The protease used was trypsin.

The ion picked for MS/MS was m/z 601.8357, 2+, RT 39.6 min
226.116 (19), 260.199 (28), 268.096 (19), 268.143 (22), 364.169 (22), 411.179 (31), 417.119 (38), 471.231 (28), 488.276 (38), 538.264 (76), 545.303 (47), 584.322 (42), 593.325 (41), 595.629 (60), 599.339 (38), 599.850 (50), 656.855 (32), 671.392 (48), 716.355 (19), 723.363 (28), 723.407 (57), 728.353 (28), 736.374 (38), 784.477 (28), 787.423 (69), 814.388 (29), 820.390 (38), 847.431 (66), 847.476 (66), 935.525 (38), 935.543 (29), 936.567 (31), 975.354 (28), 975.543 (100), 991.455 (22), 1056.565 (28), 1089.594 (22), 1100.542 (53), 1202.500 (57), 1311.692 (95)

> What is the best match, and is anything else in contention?
* LNKDETEILK: almost certain

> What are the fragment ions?
975.543,y8
545.303,y9++
593.325,parent-NH3++
488.276,y8++
260.199,y2
1056.565,b9
1089.594,y9